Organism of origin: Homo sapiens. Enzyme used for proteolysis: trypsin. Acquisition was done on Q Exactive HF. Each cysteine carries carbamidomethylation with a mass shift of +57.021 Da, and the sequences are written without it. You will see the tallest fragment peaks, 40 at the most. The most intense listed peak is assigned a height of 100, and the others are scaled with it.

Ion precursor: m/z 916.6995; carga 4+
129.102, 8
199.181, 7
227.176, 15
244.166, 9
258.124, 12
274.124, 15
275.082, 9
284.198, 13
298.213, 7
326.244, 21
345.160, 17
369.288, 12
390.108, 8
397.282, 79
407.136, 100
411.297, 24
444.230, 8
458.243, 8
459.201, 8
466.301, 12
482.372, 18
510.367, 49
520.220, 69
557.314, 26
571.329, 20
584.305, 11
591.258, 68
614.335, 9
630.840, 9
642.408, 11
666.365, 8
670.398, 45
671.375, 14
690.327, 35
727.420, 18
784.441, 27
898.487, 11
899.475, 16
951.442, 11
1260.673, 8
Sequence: AWTQVLLGQAEDKAEVDM(ox)DTDAPQVSHKPGGEPK (possible)
Fragment ions:
129.102, 8 <y1-H2O>
199.181, 7 <unknown>
227.176, 15 <unknown>
244.166, 9 <y2>
258.124, 12 <b2>
274.124, 15 <unknown>
275.082, 9 <unknown>
284.198, 13 <unknown>
298.213, 7 <unknown>
326.244, 21 <unknown>
345.160, 17 <unknown>
369.288, 12 <unknown>
390.108, 8 <unknown>
397.282, 79 <unknown>
407.136, 100 <unknown>
411.297, 24 <unknown>
444.230, 8 <unknown>
458.243, 8 <unknown>
459.201, 8 <unknown>
466.301, 12 <unknown>
482.372, 18 <unknown>
510.367, 49 <unknown>
520.220, 69 <unknown>
557.314, 26 <unknown>
571.329, 20 <unknown>
584.305, 11 <y6>
591.258, 68 <unknown>
614.335, 9 <unknown>
630.840, 9 <y12++>
642.408, 11 <unknown>
666.365, 8 <y13++>
670.398, 45 <unknown>
671.375, 14 <unknown>
690.327, 35 <unknown>
727.420, 18 <unknown>
784.441, 27 <unknown>
898.487, 11 <unknown>
899.475, 16 <unknown>
951.442, 11 <y27+++>
1260.673, 8 <y12>